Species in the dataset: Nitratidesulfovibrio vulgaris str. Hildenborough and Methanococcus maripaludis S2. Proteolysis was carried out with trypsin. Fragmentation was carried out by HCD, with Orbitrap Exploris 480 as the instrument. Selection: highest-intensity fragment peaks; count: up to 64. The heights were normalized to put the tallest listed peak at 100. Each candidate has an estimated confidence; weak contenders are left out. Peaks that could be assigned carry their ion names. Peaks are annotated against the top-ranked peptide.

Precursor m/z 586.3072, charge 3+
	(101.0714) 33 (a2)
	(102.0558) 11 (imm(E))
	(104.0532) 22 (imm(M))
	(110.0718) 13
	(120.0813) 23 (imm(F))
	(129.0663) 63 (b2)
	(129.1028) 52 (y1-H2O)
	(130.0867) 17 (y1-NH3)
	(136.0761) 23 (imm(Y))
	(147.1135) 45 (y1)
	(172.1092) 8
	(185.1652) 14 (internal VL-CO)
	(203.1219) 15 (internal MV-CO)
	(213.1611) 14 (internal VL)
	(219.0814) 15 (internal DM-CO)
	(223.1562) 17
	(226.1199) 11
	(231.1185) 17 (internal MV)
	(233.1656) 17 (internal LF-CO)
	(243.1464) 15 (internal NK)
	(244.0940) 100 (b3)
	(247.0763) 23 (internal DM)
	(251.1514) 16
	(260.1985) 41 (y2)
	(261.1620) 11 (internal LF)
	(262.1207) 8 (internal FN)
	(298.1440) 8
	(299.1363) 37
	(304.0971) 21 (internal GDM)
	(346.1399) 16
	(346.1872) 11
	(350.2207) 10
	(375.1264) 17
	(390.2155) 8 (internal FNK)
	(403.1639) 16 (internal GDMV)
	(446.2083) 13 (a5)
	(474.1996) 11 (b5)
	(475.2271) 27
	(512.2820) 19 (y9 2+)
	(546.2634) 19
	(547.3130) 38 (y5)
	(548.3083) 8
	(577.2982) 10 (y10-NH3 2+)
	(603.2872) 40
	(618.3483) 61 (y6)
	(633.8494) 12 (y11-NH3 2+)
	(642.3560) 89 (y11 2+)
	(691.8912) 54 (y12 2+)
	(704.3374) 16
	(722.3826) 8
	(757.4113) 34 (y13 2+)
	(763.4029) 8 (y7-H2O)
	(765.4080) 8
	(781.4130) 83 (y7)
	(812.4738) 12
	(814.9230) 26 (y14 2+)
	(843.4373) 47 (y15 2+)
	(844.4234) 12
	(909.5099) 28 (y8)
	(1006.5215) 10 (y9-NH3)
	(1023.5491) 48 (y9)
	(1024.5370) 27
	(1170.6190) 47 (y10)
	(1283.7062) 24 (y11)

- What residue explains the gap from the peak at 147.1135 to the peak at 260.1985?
  The peaks are 113.0850 apart, matching leucine or isoleucine (L/I) with residue mass 113.0841.

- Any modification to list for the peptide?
  No reportable modification.

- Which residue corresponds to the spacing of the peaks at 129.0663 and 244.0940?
  Observed difference: 115.0277. Matching residue: aspartate (D). Residue mass: 115.0269.

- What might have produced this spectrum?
  AGDMVLFNKYAGTEIK, 99%

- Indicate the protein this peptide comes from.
  Co-chaperonin GroES (groES, Q72AL5, Nitratidesulfovibrio vulgaris), residues 61 to 76.

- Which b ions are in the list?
  b2, b3 and b5.

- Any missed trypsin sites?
  1 found, after K9.